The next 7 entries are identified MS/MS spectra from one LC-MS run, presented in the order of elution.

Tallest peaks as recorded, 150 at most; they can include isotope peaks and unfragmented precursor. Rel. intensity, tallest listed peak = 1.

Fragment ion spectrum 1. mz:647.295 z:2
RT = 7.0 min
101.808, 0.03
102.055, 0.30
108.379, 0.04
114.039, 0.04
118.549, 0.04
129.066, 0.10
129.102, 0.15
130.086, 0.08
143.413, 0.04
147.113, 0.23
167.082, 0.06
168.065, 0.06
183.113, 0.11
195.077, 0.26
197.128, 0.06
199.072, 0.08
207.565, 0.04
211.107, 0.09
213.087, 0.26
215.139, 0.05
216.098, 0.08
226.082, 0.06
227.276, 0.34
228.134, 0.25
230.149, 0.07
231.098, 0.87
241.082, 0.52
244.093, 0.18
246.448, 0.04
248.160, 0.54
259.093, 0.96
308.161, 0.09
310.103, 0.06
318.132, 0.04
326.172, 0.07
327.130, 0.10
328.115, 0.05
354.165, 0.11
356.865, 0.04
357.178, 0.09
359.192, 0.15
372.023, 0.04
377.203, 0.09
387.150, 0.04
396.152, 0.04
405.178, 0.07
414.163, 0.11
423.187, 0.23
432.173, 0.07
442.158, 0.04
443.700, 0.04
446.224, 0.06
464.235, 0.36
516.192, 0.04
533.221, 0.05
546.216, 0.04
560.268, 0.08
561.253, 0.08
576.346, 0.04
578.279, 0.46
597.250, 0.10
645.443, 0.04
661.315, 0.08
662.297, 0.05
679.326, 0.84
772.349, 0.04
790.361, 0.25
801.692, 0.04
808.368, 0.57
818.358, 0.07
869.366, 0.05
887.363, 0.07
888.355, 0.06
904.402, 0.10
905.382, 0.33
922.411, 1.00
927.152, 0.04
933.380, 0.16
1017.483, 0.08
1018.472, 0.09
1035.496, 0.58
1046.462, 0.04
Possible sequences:
- EELNETNSETK (0.99)
Modifications: none
Explained intensity: 74%
Ion assignments: 147.113 y1 | 248.160 y2 | 377.203 y3 | 464.235 y4 | 578.279 y5 | 679.326 y6 | 808.368 y7 | 922.411 y8 | 1035.496 y9 | 259.093 b2 | 129.102 y1-H2O | 130.086 y1-NH3 | 230.149 y2-H2O | 359.192 y3-H2O | 446.224 y4-H2O | 560.268 y5-H2O | 561.253 y5-NH3 | 661.315 y6-H2O | 662.297 y6-NH3 | 790.361 y7-H2O | 904.402 y8-H2O | 905.382 y8-NH3 | 1017.483 y9-H2O | 1018.472 y9-NH3 | 241.082 b2-H2O | 354.165 b3-H2O | 597.250 b5-H2O | 102.055 a1 | 231.098 a2 | 216.098 int TN | 226.082 int NE-H2O | 228.134 int LN | 244.093 int NE | 318.132 int SET | 357.178 int ELN | 432.173 int ETNS

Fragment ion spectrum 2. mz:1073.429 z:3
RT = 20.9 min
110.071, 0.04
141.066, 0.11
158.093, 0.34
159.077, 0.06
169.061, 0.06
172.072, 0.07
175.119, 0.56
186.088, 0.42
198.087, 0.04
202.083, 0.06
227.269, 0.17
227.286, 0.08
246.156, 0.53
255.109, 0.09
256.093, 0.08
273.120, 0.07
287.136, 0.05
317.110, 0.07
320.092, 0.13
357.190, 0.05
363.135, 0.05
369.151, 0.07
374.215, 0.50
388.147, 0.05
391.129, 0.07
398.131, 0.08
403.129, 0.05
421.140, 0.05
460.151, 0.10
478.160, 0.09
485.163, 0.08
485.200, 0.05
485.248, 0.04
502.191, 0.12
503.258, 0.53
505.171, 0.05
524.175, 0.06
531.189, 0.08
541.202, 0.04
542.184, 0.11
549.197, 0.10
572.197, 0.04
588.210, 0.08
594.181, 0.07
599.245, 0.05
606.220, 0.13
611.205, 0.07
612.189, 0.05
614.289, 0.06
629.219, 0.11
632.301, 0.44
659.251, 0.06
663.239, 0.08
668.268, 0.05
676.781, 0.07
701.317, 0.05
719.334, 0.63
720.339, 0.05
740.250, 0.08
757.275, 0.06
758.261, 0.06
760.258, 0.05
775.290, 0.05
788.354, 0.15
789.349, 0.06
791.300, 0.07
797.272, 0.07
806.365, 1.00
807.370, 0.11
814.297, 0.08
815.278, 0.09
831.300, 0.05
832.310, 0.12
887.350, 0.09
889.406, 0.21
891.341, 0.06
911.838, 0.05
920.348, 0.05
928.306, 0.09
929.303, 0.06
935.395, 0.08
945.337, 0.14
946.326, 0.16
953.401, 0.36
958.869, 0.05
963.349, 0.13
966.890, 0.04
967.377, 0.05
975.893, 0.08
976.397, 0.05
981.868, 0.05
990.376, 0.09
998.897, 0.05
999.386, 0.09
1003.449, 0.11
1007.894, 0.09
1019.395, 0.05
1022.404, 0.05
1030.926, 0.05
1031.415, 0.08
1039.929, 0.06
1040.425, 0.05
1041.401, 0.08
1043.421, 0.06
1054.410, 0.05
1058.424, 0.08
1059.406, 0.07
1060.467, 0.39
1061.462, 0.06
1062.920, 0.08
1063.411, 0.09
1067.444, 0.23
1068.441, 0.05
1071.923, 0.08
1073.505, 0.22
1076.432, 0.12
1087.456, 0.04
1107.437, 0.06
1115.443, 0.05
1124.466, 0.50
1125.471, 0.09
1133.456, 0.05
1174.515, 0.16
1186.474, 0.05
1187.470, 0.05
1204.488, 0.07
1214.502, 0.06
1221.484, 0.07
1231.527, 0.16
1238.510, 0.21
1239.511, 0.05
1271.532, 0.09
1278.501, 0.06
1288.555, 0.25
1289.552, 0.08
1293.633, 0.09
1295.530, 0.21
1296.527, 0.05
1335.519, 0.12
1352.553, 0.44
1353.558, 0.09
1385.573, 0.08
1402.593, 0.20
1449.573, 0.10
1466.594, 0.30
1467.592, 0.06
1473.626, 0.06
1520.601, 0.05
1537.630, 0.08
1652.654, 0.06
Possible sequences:
- NASNDGSEGMLGAGTGM[Oxidation]DANGGNGNM[Oxidation]SSEEQAR (0.99)
Modifications: oxidation on M17 and oxidation on M26
Explained intensity: 79%
Ion assignments: 175.119 y1 | 246.156 y2 | 374.215 y3 | 503.258 y4 | 632.301 y5 | 719.334 y6 | 806.365 y7 | 953.401 y8 | 1067.444 y9 | 1124.466 y10 | 1238.510 y11 | 1295.530 y12 | 1352.553 y13 | 676.781 y13++ | 1466.594 y14 | 1537.630 y15 | 1652.654 y16 | 1007.894 y20++ | 1043.421 y21++ | 186.088 b2 | 273.120 b3 | 502.191 b5 | 775.290 b8 | 832.310 b9 | 963.349 b10 | 1076.432 b11 | 1133.456 b12 | 1204.488 b13 | 357.190 y3-NH3 | 485.248 y4-H2O | 614.289 y5-H2O | 701.317 y6-H2O | 788.354 y7-H2O | 889.406 y8-CH4SO | 935.395 y8-H2O | 1003.449 y9-CH4SO | 1060.467 y10-CH4SO | 1107.437 y10-NH3 | 1174.515 y11-CH4SO | 1221.484 y11-NH3 | 1231.527 y12-CH4SO | 1278.501 y12-NH3 | 1288.555 y13-CH4SO | 1335.519 y13-NH3 | 668.268 y13-NH3++ | 1402.593 y14-CH4SO | 1449.573 y14-NH3 | 1473.626 y15-CH4SO | 1520.601 y15-NH3 | 891.341 y17-H2O++ | 920.348 y18-NH3++ | 975.893 y20-CH4SO++ | 998.897 y20-H2O++ | 999.386 y20-NH3++ | 1062.920 y22-H2O++ | 169.061 b2-NH3 | 255.109 b3-H2O | 256.093 b3-NH3 | 369.151 b4-H2O | 485.163 b5-NH3 | 541.202 b6-H2O | 542.184 b6-NH3 | 629.219 b7-NH3 | 757.275 b8-H2O | 758.261 b8-NH3 | 814.297 b9-H2O | 815.278 b9-NH3 | 945.337 b10-H2O | 946.326 b10-NH3 | 1058.424 b11-H2O | 1059.406 b11-NH3 | 1115.443 b12-H2O | 1186.474 b13-H2O | 158.093 a2 | 141.066 int AS-H2O | 159.077 int AS | 172.072 int NG | 202.083 int SN | 287.136 int GAGT | 317.110 int SND | 320.092 int GM[Oxidation]D | 363.135 int GTGM[Oxidation] | 388.147 int ASND | 391.129 int GM[Oxidation]DA | 421.140 int TGM[Oxidation]D | 720.339 y6 iso1 | 807.370 y7 iso1 | 976.397 y20-CH4SO++ iso1 | 1061.462 y10-CH4SO iso1 | 1068.441 y9 iso1 | 1125.471 y10 iso1 | 1187.470 b13-H2O iso1 | 1239.511 y11 iso1 | 1289.552 y13-CH4SO iso1 | 1296.527 y12 iso1 | 1353.558 y13 iso1 | 1467.592 y14 iso1

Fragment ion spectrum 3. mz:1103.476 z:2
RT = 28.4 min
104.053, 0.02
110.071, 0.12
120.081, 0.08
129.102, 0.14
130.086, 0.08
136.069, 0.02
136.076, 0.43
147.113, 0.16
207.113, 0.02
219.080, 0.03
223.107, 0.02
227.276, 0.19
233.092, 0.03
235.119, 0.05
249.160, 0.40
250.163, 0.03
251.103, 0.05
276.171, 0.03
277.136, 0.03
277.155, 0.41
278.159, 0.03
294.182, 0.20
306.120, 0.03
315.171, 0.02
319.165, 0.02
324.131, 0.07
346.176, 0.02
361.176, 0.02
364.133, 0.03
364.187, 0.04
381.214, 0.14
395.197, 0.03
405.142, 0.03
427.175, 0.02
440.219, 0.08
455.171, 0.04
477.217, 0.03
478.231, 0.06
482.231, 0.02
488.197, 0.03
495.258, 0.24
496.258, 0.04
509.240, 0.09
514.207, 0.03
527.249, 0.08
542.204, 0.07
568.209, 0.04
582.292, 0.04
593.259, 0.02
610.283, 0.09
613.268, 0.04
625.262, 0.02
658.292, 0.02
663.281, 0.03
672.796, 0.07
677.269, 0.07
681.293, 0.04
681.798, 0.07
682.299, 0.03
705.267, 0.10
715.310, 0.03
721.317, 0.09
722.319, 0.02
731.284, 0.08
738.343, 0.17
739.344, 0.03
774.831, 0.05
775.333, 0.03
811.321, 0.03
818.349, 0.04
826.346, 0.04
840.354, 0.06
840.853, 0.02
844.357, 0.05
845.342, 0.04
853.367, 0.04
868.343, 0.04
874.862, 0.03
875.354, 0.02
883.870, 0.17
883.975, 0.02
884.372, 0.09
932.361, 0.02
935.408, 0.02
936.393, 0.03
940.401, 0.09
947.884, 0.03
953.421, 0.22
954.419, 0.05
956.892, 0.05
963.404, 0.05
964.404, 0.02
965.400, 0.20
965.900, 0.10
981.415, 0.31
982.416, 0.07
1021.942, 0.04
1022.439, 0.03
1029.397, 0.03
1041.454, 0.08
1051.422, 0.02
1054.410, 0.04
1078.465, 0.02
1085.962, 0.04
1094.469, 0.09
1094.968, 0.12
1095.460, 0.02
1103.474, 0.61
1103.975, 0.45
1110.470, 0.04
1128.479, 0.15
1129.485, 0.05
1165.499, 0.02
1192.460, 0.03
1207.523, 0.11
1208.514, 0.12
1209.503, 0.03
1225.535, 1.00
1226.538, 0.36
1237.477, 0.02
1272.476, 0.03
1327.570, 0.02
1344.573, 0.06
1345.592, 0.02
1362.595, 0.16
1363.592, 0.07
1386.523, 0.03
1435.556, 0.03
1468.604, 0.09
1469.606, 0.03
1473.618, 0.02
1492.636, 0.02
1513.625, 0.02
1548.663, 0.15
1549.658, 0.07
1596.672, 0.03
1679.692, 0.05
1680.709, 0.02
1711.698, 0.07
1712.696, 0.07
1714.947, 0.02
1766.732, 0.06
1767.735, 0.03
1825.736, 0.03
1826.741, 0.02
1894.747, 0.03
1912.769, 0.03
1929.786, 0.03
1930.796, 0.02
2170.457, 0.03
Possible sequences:
- YLYSMGEHPSTSDQDNSFK (0.99)
Modifications: none
Explained intensity: 86%
Ion assignments: 147.113 y1 | 294.182 y2 | 381.214 y3 | 495.258 y4 | 610.283 y5 | 738.343 y6 | 853.367 y7 | 940.401 y8 | 1041.454 y9 | 1128.479 y10 | 1225.535 y11 | 613.268 y11++ | 1362.595 y12 | 681.798 y12++ | 1548.663 y14 | 774.831 y14++ | 1679.692 y15 | 840.354 y15++ | 1766.732 y16 | 883.870 y16++ | 1929.786 y17 | 965.400 y17++ | 1021.942 y18++ | 277.155 b2 | 440.219 b3 | 527.249 b4 | 658.292 b5 | 715.310 b6 | 844.357 b7 | 981.415 b8 | 1078.465 b9 | 1165.499 b10 | 1468.604 b13 | 1596.672 b14 | 1711.698 b15 | 1825.736 b16 | 1912.769 b17 | 956.892 b17++ | 129.102 y1-H2O | 130.086 y1-NH3 | 276.171 y2-H2O | 364.187 y3-NH3 | 478.231 y4-NH3 | 593.259 y5-NH3 | 721.317 y6-NH3 | 1110.470 y10-H2O | 1207.523 y11-H2O | 1208.514 y11-NH3 | 1344.573 y12-H2O | 672.796 y12-H2O++ | 1473.618 y13-H2O | 874.862 y16-H2O++ | 509.240 b4-H2O | 826.346 b7-H2O | 963.404 b8-H2O | 1894.747 b17-H2O | 947.884 b17-H2O++ | 249.160 a2 | 953.421 a8 | 1094.469 precursor-H2O++ | 1103.474 precursor++ | 219.080 int SM | 223.107 int YS-CO | 233.092 int YS-H2O | 235.119 int HP | 251.103 int YS | 306.120 int GEH-H2O | 324.131 int GEH | 405.142 int SMGE | 455.171 int MGEH | 488.197 int PSTSD | 104.053 imm(M) | 110.071 imm(H) | 120.081 imm(F) | 136.076 imm(Y) | 250.163 a2 iso1 | 278.159 b2 iso1 | 496.258 y4 iso1 | 682.299 y12++ iso1 | 722.319 y6-NH3 iso1 | 739.344 y6 iso1 | 775.333 y14++ iso1 | 840.853 y15++ iso1 | 884.372 y16++ iso1 | 954.419 a8 iso1 | 964.404 b8-H2O iso1 | 965.900 y17++ iso1 | 982.416 b8 iso1 | 1022.439 y18++ iso1 | 1094.968 precursor-H2O++ iso1 | 1095.460 precursor-H2O++ iso2 | 1103.975 precursor++ iso1 | 1129.485 y10 iso1 | 1226.538 y11 iso1 | 1363.592 y12 iso1 | 1469.606 b13 iso1 | 1549.658 y14 iso1 | 1680.709 y15 iso1 | 1712.696 b15 iso1 | 1767.735 y16 iso1 | 1826.741 b16 iso1 | 1930.796 y17 iso1

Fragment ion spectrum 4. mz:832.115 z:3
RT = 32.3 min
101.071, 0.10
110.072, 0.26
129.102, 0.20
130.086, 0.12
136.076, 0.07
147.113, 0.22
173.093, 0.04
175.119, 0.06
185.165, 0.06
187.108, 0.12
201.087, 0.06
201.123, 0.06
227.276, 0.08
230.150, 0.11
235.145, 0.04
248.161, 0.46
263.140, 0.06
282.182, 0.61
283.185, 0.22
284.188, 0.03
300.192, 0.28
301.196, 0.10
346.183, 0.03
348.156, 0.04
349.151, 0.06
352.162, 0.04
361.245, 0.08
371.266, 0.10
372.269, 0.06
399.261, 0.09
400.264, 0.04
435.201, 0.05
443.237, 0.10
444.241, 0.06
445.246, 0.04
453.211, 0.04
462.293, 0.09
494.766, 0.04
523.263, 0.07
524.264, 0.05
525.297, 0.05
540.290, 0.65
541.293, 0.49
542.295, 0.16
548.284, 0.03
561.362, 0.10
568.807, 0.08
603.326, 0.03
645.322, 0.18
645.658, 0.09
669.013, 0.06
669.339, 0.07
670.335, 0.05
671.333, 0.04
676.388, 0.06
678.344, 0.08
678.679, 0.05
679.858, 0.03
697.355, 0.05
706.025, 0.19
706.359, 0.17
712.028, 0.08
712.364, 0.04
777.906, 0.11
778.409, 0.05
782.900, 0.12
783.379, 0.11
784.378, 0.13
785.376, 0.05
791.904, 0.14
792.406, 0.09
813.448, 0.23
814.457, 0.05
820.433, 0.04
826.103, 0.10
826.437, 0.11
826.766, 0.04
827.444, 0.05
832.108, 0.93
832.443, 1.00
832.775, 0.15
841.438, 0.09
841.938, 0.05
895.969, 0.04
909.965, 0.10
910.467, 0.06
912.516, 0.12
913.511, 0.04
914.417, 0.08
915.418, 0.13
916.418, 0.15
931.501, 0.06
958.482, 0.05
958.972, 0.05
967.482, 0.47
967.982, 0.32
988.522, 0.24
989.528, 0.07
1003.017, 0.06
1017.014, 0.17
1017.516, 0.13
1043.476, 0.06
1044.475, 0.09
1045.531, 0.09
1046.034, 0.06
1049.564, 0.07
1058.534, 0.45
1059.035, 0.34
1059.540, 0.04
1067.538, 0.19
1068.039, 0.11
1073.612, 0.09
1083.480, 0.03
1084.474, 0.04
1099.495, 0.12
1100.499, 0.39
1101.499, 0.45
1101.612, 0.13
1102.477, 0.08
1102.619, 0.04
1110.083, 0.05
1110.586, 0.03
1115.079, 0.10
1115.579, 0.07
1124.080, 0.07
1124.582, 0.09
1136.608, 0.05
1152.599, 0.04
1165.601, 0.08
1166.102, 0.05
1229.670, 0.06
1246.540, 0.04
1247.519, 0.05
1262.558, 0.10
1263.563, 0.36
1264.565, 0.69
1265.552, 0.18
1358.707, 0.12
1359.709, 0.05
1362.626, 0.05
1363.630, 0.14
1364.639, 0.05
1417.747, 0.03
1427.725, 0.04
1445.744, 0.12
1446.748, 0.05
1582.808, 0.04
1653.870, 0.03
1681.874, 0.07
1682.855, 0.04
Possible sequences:
- AEFVRISGAGIQESHVHDVTITK (0.90)
Modifications: none
Explained intensity: 52%
Ion assignments: 147.113 y1 | 248.161 y2 | 361.245 y3 | 462.293 y4 | 561.362 y5 | 676.388 y6 | 813.448 y7 | 912.516 y8 | 525.297 y9++ | 1136.608 y10 | 568.807 y10++ | 697.355 y12++ | 201.087 b2 | 348.156 b3 | 603.326 b5 | 931.501 b9 | 988.522 b10 | 494.766 b10++ | 1101.612 b11 | 1229.670 b12 | 1358.707 b13 | 679.858 b13++ | 1445.744 b14 | 1582.808 b15 | 791.904 b15++ | 1681.874 b16 | 841.438 b16++ | 909.965 b17++ | 967.482 b18++ | 1017.014 b19++ | 1067.538 b20++ | 1124.080 b21++ | 129.102 y1-H2O | 130.086 y1-NH3 | 230.150 y2-H2O | 1427.725 b14-H2O | 782.900 b15-H2O++ | 958.482 b18-H2O++ | 958.972 b18-NH3++ | 1058.534 b20-H2O++ | 1115.079 b21-H2O++ | 1165.601 b22-H2O++ | 173.093 a2 | 1073.612 a11 | 1417.747 a14 | 1653.870 a16 | 826.103 precursor-H2O+++ | 832.108 precursor+++ | 201.123 int IS | 352.162 int VHD | 453.211 int ESHV | 101.071 imm(Q) | 110.072 imm(H) | 792.406 b15++ iso1 | 814.457 y7 iso1 | 826.437 precursor-H2O+++ iso1 | 826.766 precursor-H2O+++ iso2 | 832.443 precursor+++ iso1 | 832.775 precursor+++ iso2 | 841.938 b16++ iso1 | 910.467 b17++ iso1 | 913.511 y8 iso1 | 967.982 b18++ iso1 | 989.528 b10 iso1 | 1017.516 b19++ iso1 | 1059.035 b20-H2O++ iso1 | 1059.540 b20-H2O++ iso2 | 1068.039 b20++ iso1 | 1102.619 b11 iso1 | 1115.579 b21-H2O++ iso1 | 1124.582 b21++ iso1 | 1166.102 b22-H2O++ iso1 | 1359.709 b13 iso1 | 1446.748 b14 iso1
Apparently also in the isolation window: VSLVYGQMNEPPGNR, 2+, precursor 830.91. Ions: 175.119 y1 | 187.108 b2 | 300.192 b3 | 346.183 y3 | 399.261 b4 | 443.237 y4 | 540.290 y5 | 783.379 y7 | 914.417 y8 | 1099.495 y10 | 1262.558 y11

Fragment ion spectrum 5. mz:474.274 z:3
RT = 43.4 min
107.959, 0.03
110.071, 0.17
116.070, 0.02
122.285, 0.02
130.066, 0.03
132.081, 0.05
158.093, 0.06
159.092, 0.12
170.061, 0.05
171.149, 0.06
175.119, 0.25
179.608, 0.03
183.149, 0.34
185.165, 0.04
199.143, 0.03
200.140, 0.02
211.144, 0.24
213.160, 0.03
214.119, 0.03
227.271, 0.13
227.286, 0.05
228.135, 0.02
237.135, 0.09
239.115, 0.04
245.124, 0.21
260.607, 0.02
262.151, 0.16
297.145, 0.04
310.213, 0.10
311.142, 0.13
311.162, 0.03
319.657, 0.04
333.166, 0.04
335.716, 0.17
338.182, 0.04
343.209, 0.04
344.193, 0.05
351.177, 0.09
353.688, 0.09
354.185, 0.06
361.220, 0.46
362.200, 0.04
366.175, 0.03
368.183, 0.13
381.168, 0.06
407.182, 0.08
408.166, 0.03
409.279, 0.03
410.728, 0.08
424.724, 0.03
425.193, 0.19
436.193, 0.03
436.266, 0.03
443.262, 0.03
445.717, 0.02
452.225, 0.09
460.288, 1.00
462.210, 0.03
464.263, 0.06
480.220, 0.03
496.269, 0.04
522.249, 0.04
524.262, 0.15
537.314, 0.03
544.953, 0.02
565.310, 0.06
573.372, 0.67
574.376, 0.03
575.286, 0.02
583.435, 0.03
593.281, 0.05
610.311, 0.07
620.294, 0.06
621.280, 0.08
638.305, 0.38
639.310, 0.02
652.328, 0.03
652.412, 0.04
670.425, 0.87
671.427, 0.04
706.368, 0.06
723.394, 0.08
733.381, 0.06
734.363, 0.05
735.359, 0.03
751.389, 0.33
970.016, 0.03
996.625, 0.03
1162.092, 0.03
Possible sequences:
- WTHVNIPLVVSR (0.99)
Modifications: none
Explained intensity: 83%
Ion assignments: 175.119 y1 | 262.151 y2 | 361.220 y3 | 460.288 y4 | 573.372 y5 | 670.425 y6 | 335.716 y6++ | 996.625 y9 | 425.193 b3 | 524.262 b4 | 638.305 b5 | 319.657 b5++ | 751.389 b6 | 424.724 b7++ | 158.093 y1-NH3 | 245.124 y2-NH3 | 343.209 y3-H2O | 344.193 y3-NH3 | 443.262 y4-NH3 | 652.412 y6-H2O | 407.182 b3-H2O | 620.294 b5-H2O | 621.280 b5-NH3 | 311.142 b5-NH3++ | 733.381 b6-H2O | 734.363 b6-NH3 | 496.269 a4 | 610.311 a5 | 723.394 a6 | 171.149 int VV-CO | 183.149 int IP-CO | 185.165 int LV-CO | 199.143 int VV | 200.140 int NI-CO | 211.144 int IP | 213.160 int LV | 214.119 int VN | 228.135 int NI | 237.135 int HV | 239.115 int TH | 310.213 int PLV | 338.182 int THV | 351.177 int HVN | 409.279 int PLVV | 452.225 int THVN | 464.263 int HVNI | 110.071 imm(H) | 159.092 imm(W) | 574.376 y5 iso1 | 639.310 b5 iso1 | 671.427 y6 iso1 | 735.359 b6-NH3 iso1

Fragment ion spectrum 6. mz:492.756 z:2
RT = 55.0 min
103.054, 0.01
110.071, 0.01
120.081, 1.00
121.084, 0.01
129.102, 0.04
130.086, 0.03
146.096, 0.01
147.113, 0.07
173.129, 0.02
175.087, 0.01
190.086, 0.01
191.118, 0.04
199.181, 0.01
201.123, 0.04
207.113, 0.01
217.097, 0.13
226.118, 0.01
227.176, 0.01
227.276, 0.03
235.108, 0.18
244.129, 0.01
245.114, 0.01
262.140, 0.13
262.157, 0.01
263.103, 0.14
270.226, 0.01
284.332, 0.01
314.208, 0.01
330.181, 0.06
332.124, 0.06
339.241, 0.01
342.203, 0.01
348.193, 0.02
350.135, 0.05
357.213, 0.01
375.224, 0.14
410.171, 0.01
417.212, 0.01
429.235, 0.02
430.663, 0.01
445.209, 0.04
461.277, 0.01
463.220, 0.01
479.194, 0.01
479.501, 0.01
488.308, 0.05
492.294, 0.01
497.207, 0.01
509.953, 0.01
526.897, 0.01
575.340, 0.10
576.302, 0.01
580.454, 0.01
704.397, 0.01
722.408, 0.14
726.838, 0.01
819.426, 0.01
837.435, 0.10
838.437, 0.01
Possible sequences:
- FDFSILDK (0.99)
Modifications: none
Explained intensity: 87%
Ion assignments: 147.113 y1 | 262.140 y2 | 375.224 y3 | 488.308 y4 | 575.340 y5 | 722.408 y6 | 837.435 y7 | 263.103 b2 | 410.171 b3 | 497.207 b4 | 129.102 y1-H2O | 130.086 y1-NH3 | 244.129 y2-H2O | 245.114 y2-NH3 | 357.213 y3-H2O | 704.397 y6-H2O | 819.426 y7-H2O | 479.194 b4-H2O | 235.108 a2 | 173.129 int SI-CO | 199.181 int IL-CO | 201.123 int SI | 227.176 int IL | 314.208 int SIL | 330.181 int FSI-H2O | 332.124 int DFS-H2O | 342.203 int ILD | 348.193 int FSI | 350.135 int DFS | 429.235 int SILD | 461.277 int FSIL | 463.220 int DFSI | 120.081 imm(F) | 121.084 imm(F) iso1 | 838.437 y7 iso1

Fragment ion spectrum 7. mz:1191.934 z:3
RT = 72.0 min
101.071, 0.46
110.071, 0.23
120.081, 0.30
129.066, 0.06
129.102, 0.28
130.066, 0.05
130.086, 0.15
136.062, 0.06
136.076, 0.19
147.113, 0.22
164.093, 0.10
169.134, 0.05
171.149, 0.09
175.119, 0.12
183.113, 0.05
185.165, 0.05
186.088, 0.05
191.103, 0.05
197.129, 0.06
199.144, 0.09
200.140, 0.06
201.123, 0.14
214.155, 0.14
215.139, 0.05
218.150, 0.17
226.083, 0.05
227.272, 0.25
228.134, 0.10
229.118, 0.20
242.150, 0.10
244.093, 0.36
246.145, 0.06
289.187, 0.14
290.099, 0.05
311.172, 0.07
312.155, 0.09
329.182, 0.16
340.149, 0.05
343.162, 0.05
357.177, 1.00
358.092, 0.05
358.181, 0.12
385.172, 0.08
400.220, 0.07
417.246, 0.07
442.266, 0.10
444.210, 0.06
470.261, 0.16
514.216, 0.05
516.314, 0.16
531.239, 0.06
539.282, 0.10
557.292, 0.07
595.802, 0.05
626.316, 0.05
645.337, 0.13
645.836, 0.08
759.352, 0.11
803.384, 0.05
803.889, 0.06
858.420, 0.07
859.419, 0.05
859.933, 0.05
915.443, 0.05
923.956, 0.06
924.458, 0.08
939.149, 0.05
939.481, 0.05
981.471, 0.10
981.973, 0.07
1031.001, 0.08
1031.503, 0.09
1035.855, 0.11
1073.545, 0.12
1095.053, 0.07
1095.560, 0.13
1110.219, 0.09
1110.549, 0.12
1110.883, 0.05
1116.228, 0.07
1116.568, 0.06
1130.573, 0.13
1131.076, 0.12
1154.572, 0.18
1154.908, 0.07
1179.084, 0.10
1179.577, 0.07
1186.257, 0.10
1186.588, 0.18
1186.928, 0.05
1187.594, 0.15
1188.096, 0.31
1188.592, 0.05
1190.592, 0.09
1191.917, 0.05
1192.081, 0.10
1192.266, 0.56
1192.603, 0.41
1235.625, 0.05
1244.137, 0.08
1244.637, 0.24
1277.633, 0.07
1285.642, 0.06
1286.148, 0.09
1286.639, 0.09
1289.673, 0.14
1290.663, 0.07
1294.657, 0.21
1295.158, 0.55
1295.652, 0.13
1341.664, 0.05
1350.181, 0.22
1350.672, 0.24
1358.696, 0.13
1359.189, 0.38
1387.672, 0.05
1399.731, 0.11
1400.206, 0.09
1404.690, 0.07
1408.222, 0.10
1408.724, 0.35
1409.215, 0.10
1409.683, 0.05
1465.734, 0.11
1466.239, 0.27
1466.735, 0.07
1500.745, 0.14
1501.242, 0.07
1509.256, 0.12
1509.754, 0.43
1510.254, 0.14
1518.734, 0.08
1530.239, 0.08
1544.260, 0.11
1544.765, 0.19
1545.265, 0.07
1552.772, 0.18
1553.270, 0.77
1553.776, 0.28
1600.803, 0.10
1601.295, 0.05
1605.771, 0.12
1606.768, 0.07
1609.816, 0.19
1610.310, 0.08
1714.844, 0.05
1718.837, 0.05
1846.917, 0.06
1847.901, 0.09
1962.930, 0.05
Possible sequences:
- IDQLSSDVQTLNAKVDQLSNDVNAMRSDVQAAK (0.99)
Modifications: none
Explained intensity: 59%
Ion assignments: 147.113 y1 | 218.150 y2 | 289.187 y3 | 417.246 y4 | 516.314 y5 | 595.802 y11++ | 1289.673 y12 | 645.337 y12++ | 1404.690 y13 | 1518.734 y14 | 1605.771 y15 | 803.384 y15++ | 1718.837 y16 | 859.933 y16++ | 1846.917 y17 | 923.956 y17++ | 981.471 y18++ | 1031.001 y19++ | 1095.053 y20++ | 1130.573 y21++ | 1244.137 y23++ | 1294.657 y24++ | 1358.696 y25++ | 1408.222 y26++ | 1465.734 y27++ | 1509.256 y28++ | 1552.772 y29++ | 229.118 b2 | 357.177 b3 | 470.261 b4 | 557.292 b5 | 759.352 b7 | 858.420 b8 | 129.102 y1-H2O | 130.086 y1-NH3 | 200.140 y2-H2O | 400.220 y4-NH3 | 1387.672 y13-NH3 | 915.443 y17-NH3++ | 1179.084 y22-NH3++ | 1235.625 y23-NH3++ | 1285.642 y24-H2O++ | 1350.181 y25-NH3++ | 1544.260 y29-NH3++ | 1600.803 y30-NH3++ | 340.149 b3-NH3 | 539.282 b5-H2O | 626.316 b6-H2O | 1341.664 b25-H2O++ | 201.123 a2 | 329.182 a3 | 442.266 a4 | 1186.257 precursor-NH3+++ | 186.088 int NA | 197.129 int TL-H2O | 214.155 int QL-CO | 215.139 int TL | 228.134 int VQ | 242.150 int QL | 244.093 int DQ | 290.099 int SSD | 343.162 int DVQ | 444.210 int DQLS | 101.071 imm(Q) | 358.181 b3 iso1 | 645.836 y12++ iso1 | 803.889 y15++ iso1 | 859.419 b8 iso1 | 924.458 y17++ iso1 | 981.973 y18++ iso1 | 1031.503 y19++ iso1 | 1095.560 y20++ iso1 | 1131.076 y21++ iso1 | 1179.577 y22-NH3++ iso1 | 1186.588 precursor-NH3+++ iso1 | 1186.928 precursor-NH3+++ iso2 | 1244.637 y23++ iso1 | 1286.148 y24-H2O++ iso1 | 1286.639 y24-H2O++ iso2 | 1295.158 y24++ iso1 | 1295.652 y24++ iso2 | 1350.672 y25-NH3++ iso1 | 1359.189 y25++ iso1 | 1466.239 y27++ iso1 | 1466.735 y27++ iso2 | 1544.765 y29-NH3++ iso1 | 1545.265 y29-NH3++ iso2 | 1601.295 y30-NH3++ iso1 | 1606.768 y15 iso1

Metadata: Cleavage enzyme: trypsin. Note that fragmentation was by HCD.